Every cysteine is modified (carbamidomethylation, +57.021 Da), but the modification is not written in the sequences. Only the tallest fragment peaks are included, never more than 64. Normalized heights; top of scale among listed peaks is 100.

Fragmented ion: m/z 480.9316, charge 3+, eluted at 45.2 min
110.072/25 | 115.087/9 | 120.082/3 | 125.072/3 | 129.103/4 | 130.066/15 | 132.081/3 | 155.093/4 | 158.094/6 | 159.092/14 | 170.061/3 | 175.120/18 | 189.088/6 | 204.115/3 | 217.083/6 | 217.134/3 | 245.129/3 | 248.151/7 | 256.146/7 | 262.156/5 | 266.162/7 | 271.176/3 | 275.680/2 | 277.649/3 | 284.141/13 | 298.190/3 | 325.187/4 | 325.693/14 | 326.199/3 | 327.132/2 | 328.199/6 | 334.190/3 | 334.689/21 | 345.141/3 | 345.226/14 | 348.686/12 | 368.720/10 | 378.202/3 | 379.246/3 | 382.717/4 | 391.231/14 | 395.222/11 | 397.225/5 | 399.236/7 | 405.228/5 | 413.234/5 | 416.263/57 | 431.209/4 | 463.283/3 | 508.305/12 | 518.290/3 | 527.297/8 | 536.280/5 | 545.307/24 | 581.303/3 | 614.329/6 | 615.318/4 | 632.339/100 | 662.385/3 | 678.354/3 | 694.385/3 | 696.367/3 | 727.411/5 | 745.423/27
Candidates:
- HKFPWLSEAGLR (confidence 0.99)
Formula: C68H101N19O16 | Monoisotopic mass: 1439.7674 Da | Precursor error: +3.9 ppm | Share of listed intensity explained: 72% | Bonds covered: 8 of 11 | From protein: Cyclin-dependent kinase 10 (CDK10, Q15131) | Residues: 287-298 | Organism: Homo sapiens | Precursor neutral mass: 1439.773 Da | Order not shown by the fragments: H1-K2, P4-W5, G10-L11
Identified fragments: 110.072 -> Imm-H, 120.082 -> Imm-F, 125.072 -> b2-NH3^2, 158.094 -> y1-NH3, 159.092 -> Imm-W, 175.120 -> y1, 189.088 -> int SE-CO, 217.083 -> int SE, 217.134 -> int FP-CO, 245.129 -> int FP, 248.151 -> b2-H2O, 256.146 -> int PW-CO, 266.162 -> b2, 271.176 -> y2-NH3, 284.141 -> int PW, 328.199 -> y3-NH3, 345.141 -> int SEAG, 345.226 -> y3, 348.686 -> b5^2, 395.222 -> b3-H2O, 397.225 -> int PWL, 399.236 -> y4-NH3, 405.228 -> b6^2, 413.234 -> b3, 416.263 -> y4, 431.209 -> int FPW, 527.297 -> y5-H2O, 545.307 -> y5, 614.329 -> y6-H2O, 615.318 -> y6-NH3, 632.339 -> y6, 678.354 -> b5-H2O, 696.367 -> b5, 727.411 -> y7-H2O, 745.423 -> y7

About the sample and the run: Sample species: Homo sapiens. Peptides were generated by digestion with trypsin. Fragmentation was carried out by HCD.